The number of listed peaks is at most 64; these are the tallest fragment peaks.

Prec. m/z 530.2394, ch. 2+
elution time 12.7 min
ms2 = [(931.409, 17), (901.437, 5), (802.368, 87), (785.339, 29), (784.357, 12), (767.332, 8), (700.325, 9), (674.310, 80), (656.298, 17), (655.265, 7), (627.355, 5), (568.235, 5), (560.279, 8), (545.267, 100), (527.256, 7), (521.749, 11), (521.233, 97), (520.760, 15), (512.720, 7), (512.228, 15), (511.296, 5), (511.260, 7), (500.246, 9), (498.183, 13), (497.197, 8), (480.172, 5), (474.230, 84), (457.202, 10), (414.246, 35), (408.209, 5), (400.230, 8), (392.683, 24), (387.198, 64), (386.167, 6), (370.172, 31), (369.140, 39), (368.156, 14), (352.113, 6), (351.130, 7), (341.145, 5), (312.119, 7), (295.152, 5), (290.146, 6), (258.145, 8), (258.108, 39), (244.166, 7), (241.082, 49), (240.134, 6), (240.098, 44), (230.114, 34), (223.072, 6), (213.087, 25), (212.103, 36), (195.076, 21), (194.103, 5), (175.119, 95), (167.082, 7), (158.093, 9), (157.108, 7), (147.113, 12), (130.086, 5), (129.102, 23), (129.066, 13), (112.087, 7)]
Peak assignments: 175.119 (y1), 290.146 (y2), 387.198 (y3), 474.230 (y4), 545.267 (y5), 674.310 (y6), 802.368 (y7), 931.409 (y8), 258.108 (b2), 386.167 (b3), 157.108 (y1-H2O), 158.093 (y1-NH3), 370.172 (y3-NH3), 457.202 (y4-NH3), 527.256 (y5-H2O), 656.298 (y6-H2O), 784.357 (y7-H2O), 785.339 (y7-NH3), 392.683 (y7-H2O(2+)), 240.098 (b2-H2O), 241.082 (b2-NH3), 368.156 (b3-H2O), 369.140 (b3-NH3), 497.197 (b4-H2O), 498.183 (b4-NH3), 568.235 (b5-H2O), 655.265 (b6-H2O), 230.114 (a2), 521.233 (prec-H2O(2+)), 213.087 (int. PD), 112.087 (imm R-NH3)
Potential peptides:
  QEQEASPDR, probability 0.99
Calculated monoisotopic mass: 1058.4629 Da
Mass error: +1.3 ppm
Explained intensity: 76%
Source protein: Rho guanine nucleotide exchange factor 10 (ARHGEF10, O15013)
Location: 545-553
Taxon: Homo sapiens
Order not fixed by the main ion series: none

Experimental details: This sample is of Homo sapiens origin. Digestion: trypsin. Fragmented by HCD.